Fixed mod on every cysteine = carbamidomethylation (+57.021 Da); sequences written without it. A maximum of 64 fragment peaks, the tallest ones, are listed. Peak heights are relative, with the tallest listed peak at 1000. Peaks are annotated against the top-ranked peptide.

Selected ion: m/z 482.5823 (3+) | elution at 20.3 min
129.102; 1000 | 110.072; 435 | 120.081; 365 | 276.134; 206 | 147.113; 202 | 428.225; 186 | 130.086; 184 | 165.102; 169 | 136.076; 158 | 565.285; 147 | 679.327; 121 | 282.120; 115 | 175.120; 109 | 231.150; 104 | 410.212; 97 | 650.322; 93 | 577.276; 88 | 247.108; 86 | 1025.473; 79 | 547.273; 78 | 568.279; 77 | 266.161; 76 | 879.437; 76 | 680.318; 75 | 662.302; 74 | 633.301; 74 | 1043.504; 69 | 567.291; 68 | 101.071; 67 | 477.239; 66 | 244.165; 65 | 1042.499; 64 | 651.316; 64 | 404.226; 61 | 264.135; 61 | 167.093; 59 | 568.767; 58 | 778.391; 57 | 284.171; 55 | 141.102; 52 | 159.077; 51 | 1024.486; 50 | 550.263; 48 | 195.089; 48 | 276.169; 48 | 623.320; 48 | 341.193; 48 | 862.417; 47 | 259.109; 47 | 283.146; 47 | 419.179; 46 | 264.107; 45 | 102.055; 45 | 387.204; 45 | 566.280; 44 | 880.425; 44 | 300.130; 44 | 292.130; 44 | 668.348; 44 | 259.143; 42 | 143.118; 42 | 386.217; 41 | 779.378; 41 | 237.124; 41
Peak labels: 147.113: y1 +K; 284.171: y2 +H; 341.193: y3 +G; 428.225: y4 +S; 565.285: y5 +H; 283.146: y5^2; 679.327: y6 +N; 778.391: y7 +V; 879.437: y8 +T; 1042.499: y9 +Y; 276.169: b2 +KF; 404.226: b3 +Q; 567.291: b4 +Y; 668.348: b5 +T; 650.322: b11^2; 129.102: y1-H2O; 130.086: y1-NH3; 266.161: y2-H2O; 410.212: y4-H2O; 547.273: y5-H2O; 662.302: y6-NH3; 862.417: y8-NH3; 1024.486: y9-H2O; 1025.473: y9-NH3; 577.276: y10-NH3^2; 259.143: b2-NH3; 386.217: b3-H2O; 387.204: b3-NH3; 550.263: b4-NH3; 651.316: b5-NH3; 167.093: internal GH-CO; 195.089: internal GH; 264.107: internal HSG-H2O; 264.135: internal QY-CO; 276.134: internal FQ; 282.120: internal HSG; 292.130: internal QY; 419.179: internal HSGH; 101.071: Imm-Q; 110.072: Imm-H; 120.081: Imm-F; 136.076: Imm-Y; 1043.504: y9 13C
Candidate peptides:
1) KFQYTVNHSGHK (very strong, 99%)
Elemental formula: C65H96N20O18 | Intensity explained: 79% | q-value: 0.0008 | Order not shown by the fragments: K1-F2

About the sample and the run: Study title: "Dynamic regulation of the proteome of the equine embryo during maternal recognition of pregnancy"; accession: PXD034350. Sample from Equus caballus. Protein cleavage by trypsin. The spectra come from Q Exactive HF, and fragmentation was by HCD.